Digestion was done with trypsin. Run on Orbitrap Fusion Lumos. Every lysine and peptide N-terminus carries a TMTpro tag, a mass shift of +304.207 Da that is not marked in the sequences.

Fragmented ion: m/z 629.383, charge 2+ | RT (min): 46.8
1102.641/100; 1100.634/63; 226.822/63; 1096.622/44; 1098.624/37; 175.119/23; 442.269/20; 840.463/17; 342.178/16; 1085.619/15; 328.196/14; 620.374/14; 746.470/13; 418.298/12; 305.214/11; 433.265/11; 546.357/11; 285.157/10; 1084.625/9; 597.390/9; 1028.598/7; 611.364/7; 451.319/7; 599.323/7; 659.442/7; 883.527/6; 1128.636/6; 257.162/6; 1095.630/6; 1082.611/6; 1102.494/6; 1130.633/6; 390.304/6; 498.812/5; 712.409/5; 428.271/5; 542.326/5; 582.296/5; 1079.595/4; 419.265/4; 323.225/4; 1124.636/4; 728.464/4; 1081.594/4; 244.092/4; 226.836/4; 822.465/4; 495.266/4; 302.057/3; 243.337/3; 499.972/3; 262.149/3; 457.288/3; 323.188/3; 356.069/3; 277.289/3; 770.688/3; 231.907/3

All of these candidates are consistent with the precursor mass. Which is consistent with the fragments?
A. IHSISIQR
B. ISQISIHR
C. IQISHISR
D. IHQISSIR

Answer: C
Totals of matched b and y ions: 4 for A, 5 for B, 13 for C and 6 for D.

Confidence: 99%
Identified fragments:
175.119  y1
262.149  y2
599.323  y5
712.409  y6
840.463  y7
418.298  b1
546.357  b2
659.442  b3
746.470  b4
883.527  b5
442.269  b5²⁺
498.812  b6²⁺
542.326  b7²⁺
495.266  y4-NH3
582.296  y5-NH3
822.465  y7-H2O
728.464  b4-H2O
433.265  b5-H2O²⁺
390.304  a1
620.374  precursor-H2O²⁺
305.214  tag ion